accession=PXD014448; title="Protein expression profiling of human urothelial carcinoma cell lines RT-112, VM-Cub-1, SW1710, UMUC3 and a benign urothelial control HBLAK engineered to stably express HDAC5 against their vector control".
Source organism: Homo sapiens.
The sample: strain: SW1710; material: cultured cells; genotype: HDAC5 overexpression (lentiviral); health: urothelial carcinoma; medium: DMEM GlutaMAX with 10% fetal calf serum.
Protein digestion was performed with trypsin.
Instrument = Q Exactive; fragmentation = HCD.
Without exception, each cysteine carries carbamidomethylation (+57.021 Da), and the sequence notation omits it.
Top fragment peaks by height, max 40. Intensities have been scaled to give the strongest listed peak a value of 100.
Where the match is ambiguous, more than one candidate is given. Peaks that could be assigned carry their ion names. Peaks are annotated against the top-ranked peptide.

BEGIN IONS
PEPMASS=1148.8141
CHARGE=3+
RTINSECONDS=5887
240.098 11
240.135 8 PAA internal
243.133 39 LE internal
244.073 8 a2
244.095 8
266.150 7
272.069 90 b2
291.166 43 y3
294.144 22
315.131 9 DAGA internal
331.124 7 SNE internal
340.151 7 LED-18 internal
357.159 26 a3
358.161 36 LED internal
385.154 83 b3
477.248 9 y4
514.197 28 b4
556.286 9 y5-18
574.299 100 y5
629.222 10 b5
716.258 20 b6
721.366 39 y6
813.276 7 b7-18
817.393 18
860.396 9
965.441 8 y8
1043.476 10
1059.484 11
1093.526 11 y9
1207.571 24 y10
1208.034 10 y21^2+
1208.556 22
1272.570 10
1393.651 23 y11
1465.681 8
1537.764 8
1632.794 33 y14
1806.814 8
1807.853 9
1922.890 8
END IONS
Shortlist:
  (-17.03)-QCLEDSDAGASNEYDSSPAAWNKEDFPWSGK (99%)
Calculated monoisotopic mass: 3443.4161 Da; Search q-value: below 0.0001; Protein match: ATP-dependent DNA helicase Q1 (RECQL, P46063); Protein positions: 48-78; Taxon: Homo sapiens; Precursor neutral mass: 3443.420 Da; Order not shown by the fragments: Q1-C2, D7-A10, S11-S17, P18-A20, E24-D25, S29-K31